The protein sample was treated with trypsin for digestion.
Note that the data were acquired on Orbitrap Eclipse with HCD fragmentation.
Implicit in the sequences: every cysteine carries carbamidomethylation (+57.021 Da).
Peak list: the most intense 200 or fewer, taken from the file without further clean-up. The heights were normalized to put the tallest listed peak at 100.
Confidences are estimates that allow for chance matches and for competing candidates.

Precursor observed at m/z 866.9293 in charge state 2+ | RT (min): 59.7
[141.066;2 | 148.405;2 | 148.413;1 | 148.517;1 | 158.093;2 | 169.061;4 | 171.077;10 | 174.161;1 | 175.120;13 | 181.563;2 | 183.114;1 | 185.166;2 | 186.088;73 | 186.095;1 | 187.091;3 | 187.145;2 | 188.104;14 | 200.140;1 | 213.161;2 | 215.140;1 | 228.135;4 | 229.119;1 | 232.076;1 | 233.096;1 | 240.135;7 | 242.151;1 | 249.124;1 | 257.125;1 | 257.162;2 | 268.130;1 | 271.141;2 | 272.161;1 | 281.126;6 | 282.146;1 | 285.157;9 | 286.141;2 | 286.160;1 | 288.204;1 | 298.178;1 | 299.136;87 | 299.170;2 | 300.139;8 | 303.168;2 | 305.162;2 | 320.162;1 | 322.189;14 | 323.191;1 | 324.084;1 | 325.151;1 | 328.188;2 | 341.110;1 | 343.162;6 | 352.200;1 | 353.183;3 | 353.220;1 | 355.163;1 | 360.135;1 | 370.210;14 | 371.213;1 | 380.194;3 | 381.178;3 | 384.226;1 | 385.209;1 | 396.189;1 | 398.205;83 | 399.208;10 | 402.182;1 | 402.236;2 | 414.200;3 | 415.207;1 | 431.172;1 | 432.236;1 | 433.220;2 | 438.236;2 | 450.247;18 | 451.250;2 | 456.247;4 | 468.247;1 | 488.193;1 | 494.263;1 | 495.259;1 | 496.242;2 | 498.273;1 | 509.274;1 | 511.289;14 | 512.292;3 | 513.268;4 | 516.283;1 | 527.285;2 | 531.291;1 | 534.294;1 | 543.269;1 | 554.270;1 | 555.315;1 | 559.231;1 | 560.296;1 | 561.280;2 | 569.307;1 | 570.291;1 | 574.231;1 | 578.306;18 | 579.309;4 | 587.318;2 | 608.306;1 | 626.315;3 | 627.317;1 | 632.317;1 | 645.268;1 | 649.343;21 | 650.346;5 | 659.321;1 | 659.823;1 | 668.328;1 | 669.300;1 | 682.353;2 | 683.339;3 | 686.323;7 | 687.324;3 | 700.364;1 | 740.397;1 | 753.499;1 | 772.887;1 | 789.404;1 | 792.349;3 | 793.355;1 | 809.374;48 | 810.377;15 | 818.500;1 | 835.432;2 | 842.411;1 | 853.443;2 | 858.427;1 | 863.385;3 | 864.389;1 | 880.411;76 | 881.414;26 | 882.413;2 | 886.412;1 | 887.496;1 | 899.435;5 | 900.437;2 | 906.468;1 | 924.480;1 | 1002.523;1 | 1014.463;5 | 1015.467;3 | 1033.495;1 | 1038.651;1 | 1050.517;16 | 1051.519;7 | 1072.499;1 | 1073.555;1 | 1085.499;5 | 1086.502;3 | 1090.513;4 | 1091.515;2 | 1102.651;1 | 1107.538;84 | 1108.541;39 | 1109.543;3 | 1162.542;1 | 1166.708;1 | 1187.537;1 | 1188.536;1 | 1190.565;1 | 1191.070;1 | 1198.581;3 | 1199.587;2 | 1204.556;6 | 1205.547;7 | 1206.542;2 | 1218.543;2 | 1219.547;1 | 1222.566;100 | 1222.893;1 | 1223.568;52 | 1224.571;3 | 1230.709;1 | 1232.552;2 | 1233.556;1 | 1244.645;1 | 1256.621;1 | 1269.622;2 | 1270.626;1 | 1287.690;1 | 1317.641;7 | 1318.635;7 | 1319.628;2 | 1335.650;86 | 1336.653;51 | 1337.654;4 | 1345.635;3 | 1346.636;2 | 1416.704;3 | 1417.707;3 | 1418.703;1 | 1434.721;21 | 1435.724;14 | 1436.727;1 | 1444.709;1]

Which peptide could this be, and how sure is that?
(+42.01)-AGQVLDGK(+42.01)ACAQQFR
ID confidence: 99%

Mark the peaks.
y1 (175.120), y2 (322.189), y3 (450.247), y4 (578.306), y5 (649.343), y6 (809.374), y7 (880.411), y8 (1050.517), y9 (1107.538), y9++ (554.270), y10 (1222.566), y11 (1335.650), y11++ (668.328), y12 (1434.721), b2 (171.077), b3 (299.136), b4 (398.205), b5 (511.289), b6 (626.315), b7 (683.339), b8 (853.443), b9 (924.480), y1-NH3 (158.093), y2-NH3 (305.162), y3-H2O (432.236), y3-NH3 (433.220), y4-H2O (560.296), y4-NH3 (561.280), y5-NH3 (632.317), y6-NH3 (792.349), y7-NH3 (863.385), y8-NH3 (1033.495), y9-NH3 (1090.513), y10-H2O (1204.556), y10-NH3 (1205.547), y11-H2O (1317.641), y11-NH3 (1318.635), y11-H2O++ (659.321), y12-H2O (1416.704), y13-H2O++ (772.887), b3-H2O (281.126), b4-H2O (380.194), b4-NH3 (381.178), b5-NH3 (494.263), b6-H2O (608.306), b8-H2O (835.432), b9-H2O (906.468), a3 (271.141), a4 (370.210), int(VL-CO) (185.166), int(GQ) (186.088), int(QV-CO) (200.140), int(VL) (213.161), int(QV) (228.135), int(LD) (229.119), int(AC) (232.076), int(K(+42.01)A) (242.151), int(QQ) (257.125), int(GQV) (285.157), int(LDG) (286.141), int(GK(+42.01)A) (299.170), int(VLD) (328.188), int(DGK(+42.01)) (343.162), int(CAQ) (360.135), int(VLDG) (385.209), int(K(+42.01)AC) (402.182), int(DGK(+42.01)A) (414.200), int(ACAQ) (431.172), int(QVLD) (456.247), int(CAQQ) (488.193), int(GQ) 13C (187.091), int(GQV) 13C (286.160), b3 13C (300.139), y2 13C (323.191), a4 13C (371.213), b4 13C (399.208), int(DGK(+42.01)A) 13C (415.207), y3 13C (451.250), b5 13C (512.292), y4 13C (579.309), b6 13C (627.317), y5 13C (650.346), y11-H2O++ 13C (659.823), y6-NH3 13C (793.355), y6 13C (810.377), y7-NH3 13C (864.389), y7 13C (881.414), y7 13C2 (882.413), y8 13C (1051.519), y9-NH3 13C (1091.515), y9 13C (1108.541), y9 13C2 (1109.543), y10-NH3 13C (1206.542), y10 13C (1223.568), y10 13C2 (1224.571), y11-NH3 13C (1319.628), y11 13C (1336.653), y11 13C2 (1337.654), y12-H2O 13C (1417.707), y12-H2O 13C2 (1418.703), y12 13C (1435.724), y12 13C2 (1436.727)

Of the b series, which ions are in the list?
b2, b3, b4, b5, b6, b7, b8 and b9.

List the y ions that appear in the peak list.
y1, y2, y3, y4, y5, y6, y7, y8, y9, y10, y11 and y12.

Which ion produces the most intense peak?
It is y10 at m/z 1222.566: the last 10 residues (DGKACAQQFR), charge 1+.

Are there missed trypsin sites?
Zero missed sites.